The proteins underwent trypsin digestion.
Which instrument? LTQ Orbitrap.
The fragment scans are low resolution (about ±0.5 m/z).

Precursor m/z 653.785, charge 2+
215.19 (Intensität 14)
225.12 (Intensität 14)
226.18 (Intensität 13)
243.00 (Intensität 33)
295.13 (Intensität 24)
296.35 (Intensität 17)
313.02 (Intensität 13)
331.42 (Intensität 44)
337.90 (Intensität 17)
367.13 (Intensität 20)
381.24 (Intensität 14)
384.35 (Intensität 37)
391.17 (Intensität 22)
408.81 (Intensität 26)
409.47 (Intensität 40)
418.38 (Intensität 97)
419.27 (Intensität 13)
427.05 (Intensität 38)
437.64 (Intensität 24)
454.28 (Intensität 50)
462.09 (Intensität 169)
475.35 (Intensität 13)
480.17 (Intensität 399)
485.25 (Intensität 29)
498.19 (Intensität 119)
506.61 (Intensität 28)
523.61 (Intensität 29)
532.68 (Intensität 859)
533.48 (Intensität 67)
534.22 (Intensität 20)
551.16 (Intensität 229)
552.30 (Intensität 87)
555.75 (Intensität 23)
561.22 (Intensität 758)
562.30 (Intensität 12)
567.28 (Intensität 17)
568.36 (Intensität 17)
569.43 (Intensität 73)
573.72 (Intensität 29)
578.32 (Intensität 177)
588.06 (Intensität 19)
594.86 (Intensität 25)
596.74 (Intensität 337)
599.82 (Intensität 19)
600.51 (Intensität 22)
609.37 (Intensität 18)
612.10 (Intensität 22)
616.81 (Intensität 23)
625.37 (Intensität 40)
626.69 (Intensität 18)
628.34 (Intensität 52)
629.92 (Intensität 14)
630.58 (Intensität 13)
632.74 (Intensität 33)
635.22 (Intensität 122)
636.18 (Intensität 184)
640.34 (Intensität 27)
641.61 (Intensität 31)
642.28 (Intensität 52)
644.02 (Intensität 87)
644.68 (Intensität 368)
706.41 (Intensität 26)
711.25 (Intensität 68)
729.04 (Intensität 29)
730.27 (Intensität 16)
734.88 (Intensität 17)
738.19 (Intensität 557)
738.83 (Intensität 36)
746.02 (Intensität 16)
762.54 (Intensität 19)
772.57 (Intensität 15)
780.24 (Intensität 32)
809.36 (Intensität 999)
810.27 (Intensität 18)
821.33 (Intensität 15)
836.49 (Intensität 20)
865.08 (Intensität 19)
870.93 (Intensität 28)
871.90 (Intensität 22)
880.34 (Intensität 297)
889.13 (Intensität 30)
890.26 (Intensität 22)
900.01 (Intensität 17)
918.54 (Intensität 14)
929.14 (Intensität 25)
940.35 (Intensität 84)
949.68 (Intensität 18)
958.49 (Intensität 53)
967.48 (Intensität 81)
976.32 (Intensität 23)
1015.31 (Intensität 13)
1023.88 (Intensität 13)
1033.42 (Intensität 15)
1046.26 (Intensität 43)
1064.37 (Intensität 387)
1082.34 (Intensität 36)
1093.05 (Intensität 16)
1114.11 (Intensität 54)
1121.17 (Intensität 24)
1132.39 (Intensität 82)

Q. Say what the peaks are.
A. 418.38 [y4] | 578.32 [y5 +C(cam)] | 738.19 [y6 +C(cam)] | 809.36 [y7 +A] | 880.34 [y8 +A] | 967.48 [y9 +S] | 1064.37 [y10 +P] | 532.68 [y10(2+)] | 561.22 [y11(2+) +G] | 596.74 [y12(2+) +A] | 243.00 [b4] | 427.05 [b6 +PS] | 498.19 [b7 +A] | 569.43 [b8 +A] | 976.32 [b11 +C(cam)C(cam)S] | 1132.39 [b13 +GV] | 480.17 [b7-H2O] | 551.16 [b8-H2O] | 711.25 [b9-H2O] | 644.68 [prec-H2O(2+)] | 419.27 [y4 iso1] | 552.30 [b8-H2O iso1] | 810.27 [y7 iso1]

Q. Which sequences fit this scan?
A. GGAGPSAAC(cam)C(cam)SGVR [0.99]